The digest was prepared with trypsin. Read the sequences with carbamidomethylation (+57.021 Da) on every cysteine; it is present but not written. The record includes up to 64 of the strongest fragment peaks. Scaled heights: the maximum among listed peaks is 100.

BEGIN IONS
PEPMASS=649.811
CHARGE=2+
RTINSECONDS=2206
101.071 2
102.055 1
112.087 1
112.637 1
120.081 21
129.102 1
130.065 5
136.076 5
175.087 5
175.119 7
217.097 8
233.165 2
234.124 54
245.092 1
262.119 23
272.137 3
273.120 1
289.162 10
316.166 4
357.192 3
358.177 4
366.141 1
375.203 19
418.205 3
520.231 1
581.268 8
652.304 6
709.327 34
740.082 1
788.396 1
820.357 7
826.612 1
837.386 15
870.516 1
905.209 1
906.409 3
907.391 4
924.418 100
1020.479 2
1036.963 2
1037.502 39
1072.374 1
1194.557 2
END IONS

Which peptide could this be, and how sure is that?
#1 NFISQGAYENR, almost certain

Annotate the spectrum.
101.071 imm(Q)
102.055 imm(E)
112.087 imm(R-17)
120.081 imm(F)
136.076 imm(Y)
175.119 y1
234.124 a2
245.092 b2-17
262.119 b2
272.137 y2-17
273.120 int SQG
289.162 y2
357.192 b3-18
358.177 b3-17
375.203 b3
418.205 y3
581.268 y4
652.304 y5
709.327 y6
820.357 y7-17
837.386 y7
906.409 y8-18
907.391 y8-17
924.418 y8
1020.479 y9-17
1037.502 y9

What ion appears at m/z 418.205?
Ion y3 is the peak at m/z 418.205: the last 3 residues (ENR), charge 1+.

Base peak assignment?
The peak at m/z 924.418 is the ion y8, which here means the last 8 residues (SQGAYENR), charge 1+.

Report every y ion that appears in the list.
y1, y2, y3, y4, y5, y6, y7, y8 and y9.

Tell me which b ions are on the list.
b2 and b3.